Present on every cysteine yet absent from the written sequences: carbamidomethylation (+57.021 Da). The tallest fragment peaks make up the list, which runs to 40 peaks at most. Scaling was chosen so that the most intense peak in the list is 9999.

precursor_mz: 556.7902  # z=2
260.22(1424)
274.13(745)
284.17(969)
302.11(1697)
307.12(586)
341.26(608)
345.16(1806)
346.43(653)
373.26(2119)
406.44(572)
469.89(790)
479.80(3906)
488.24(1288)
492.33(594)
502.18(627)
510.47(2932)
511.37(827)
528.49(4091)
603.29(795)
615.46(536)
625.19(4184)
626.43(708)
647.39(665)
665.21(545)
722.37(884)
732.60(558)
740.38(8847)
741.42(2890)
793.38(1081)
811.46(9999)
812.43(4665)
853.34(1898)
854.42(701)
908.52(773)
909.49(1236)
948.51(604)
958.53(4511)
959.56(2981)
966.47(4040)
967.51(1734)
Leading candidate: GPFADDHLLK [0.99]
Elemental formula: C51H77N13O15
Error: -0.3 ppm
Source protein: Small ribosomal subunit protein uS19 (rpsS, Q601L1)
Precursor neutral mass: 1111.566 Da
Stretches of unproven order: H7-L8
Peak labels:
  260.22 y2
  510.47 y4
  625.19 y5
  740.38 y6
  811.46 y7
  406.44 y7^2
  958.53 y8
  479.80 y8^2
  528.49 y9^2
  302.11 b3
  488.24 b5
  603.29 b6
  853.34 b8
  966.47 b9
  492.33 y4-H2O
  793.38 y7-H2O
  284.17 b3-H2O
  948.51 b9-H2O
  274.13 a3
  345.16 a4
  373.26 y3 or b4
  722.37 y6-H2O or b7-H2O
  511.37 y4 isotope
  741.42 y6 isotope
  812.43 y7 isotope
  854.42 b8 isotope
  959.56 y8 isotope
  967.51 b9 isotope

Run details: The study covers Mesomycoplasma hyopneumoniae 232 and Mycoplasma feriruminatoris. Washed cell pellets lysed in urea or SDS (FASP) buffer, reduced, alkylated, digested with Lys-C then trypsin, C18 desalted; nanoLC C18 120 min gradient on LTQ-Orbitrap Velos Pro, positive DDA top-20 CID. Recorded for this sample: strain: 232; material: cells; medium: Hayflick medium without glucose with 0.5% sodium pyruvate; time: 48 h growth. The digestion used trypsin. Tandem mass spectra were obtained on LTQ Orbitrap Velos by means of CID fragmentation. Expect fragment mass errors of up to 0.5 m/z.